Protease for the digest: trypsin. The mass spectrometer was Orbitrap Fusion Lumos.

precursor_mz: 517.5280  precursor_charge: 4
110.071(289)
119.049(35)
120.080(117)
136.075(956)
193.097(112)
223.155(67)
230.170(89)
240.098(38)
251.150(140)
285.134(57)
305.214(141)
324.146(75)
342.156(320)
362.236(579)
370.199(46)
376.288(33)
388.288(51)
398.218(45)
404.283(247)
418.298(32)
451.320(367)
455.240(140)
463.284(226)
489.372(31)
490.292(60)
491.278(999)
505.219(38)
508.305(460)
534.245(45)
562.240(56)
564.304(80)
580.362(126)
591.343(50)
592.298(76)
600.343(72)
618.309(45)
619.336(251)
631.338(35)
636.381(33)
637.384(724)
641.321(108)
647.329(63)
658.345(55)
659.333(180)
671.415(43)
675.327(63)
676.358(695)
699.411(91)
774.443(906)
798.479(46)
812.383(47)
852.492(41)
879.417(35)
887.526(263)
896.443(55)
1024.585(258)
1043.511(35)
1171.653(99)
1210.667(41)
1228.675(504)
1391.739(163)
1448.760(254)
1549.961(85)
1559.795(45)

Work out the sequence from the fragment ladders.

From precursor m/z 517.5280 and charge 4+, the neutral mass comes to 2066.083 Da.

We read the y series from the C-terminus, starting from water plus a proton (19.018):
y1 451.320: +432.302 = K(+304.21)
y2 580.362: +129.042 = E
y3 637.384: +57.022 = G
y4 774.443: +137.059 = H
y5 887.526: +113.083 = L/I
y6 1024.585: +137.059 = H
y7 1171.653: +147.068 = F
y8 1228.675: +57.022 = G
y9 1391.739: +163.064 = Y
y10 1448.760: +57.021 = G
Whole peptide (MH+) minus the last y ion: 618.33 = a gap, perhaps Q + W, after taking off the terminal +304.21

b fragments, read from the N-terminus, starting with one proton (1.007):
b1 362.236: +361.229 = G with the terminal +304.21
b2 491.278: +129.042 = E
b3 619.336: +128.058 = Q
b4 676.358: +57.022 = G
b6 896.443: +220.085 = a gap, perhaps G + Y
b7 1043.511: +147.068 = F

So the match is [+304.2071]-GEQGYGFHLHGEK[+304.2071], and its mass works out to 2066.083 Da. The steps do not tell L from I, so the letters chosen there are not shown by the ladders.

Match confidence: near certain, 99%
Peak labels: 451.320: y(1); 580.362: y(2); 637.384: y(3); 774.443: y(4); 887.526: y(5); 1024.585: y(6); 1171.653: y(7); 1228.675: y(8); 1391.739: y(9); 1448.760: y(10); 362.236: b(1); 491.278: b(2); 619.336: b(3); 676.358: b(4); 896.443: b(6); 1043.511: b(7); 647.329: b(9)++; 1210.667: y(8)-H2O; 1559.795: y(11)-NH3; 658.345: b(4)-H2O; 659.333: b(4)-NH3; 879.417: b(6)-NH3; 463.284: a(2); 591.343: a(3); 223.155: int HL-CO; 251.150: int HL; 285.134: int FH; 342.156: int GFH; 398.218: int FHL; 455.240: int GFHL; 505.219: int YGFH; 110.071: imm. H; 120.080: imm. F; 136.075: imm. Y; 305.214: whole tag